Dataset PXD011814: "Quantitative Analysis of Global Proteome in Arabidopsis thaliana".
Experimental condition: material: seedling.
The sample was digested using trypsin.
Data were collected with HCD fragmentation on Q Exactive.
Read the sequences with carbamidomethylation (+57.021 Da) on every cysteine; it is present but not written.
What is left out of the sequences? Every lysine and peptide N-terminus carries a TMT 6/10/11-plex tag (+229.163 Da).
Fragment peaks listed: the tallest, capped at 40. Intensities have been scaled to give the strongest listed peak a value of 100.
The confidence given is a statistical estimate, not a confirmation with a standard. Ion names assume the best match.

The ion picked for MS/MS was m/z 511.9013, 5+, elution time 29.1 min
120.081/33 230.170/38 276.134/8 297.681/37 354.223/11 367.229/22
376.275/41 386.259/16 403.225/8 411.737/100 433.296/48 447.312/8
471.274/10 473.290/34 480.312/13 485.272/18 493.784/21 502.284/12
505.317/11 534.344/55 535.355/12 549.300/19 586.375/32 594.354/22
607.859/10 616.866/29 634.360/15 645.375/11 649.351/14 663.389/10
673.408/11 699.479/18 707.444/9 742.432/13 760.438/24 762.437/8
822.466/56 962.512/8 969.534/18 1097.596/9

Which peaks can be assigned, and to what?
120.081: imm F
230.170: whole tag
276.134: internal FQ
297.681: b3(2+)
354.223: b4(2+)
367.229: b1
376.275: y1
403.225: b5-NH3(2+)
411.737: b5(2+)
433.296: y2
473.290: internal KD
480.312: b2
485.272: b6(2+)
534.344: y3
549.300: b7(2+)
586.375: internal IKD
594.354: b3
607.859: y7-H2O(2+)
616.866: y7(2+)
645.375: y4-H2O
663.389: y4
673.408: y8(2+)
707.444: b4
742.432: y5-H2O
760.438: y5
822.466: b5
969.534: b6
1097.596: b7

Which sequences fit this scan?
HLNLDFQLIKDPETGK
Confidence: confident
Not ruled out: none found

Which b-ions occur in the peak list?
b1, b2, b3, b4, b5, b6 and b7.

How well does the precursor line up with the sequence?
m/z (calc) = 511.9018; error = -1.0 ppm.

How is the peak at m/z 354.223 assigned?
The ion observed at m/z 354.223 is b4(2+). It represents the first 4 residues (HLNL), charge 2+.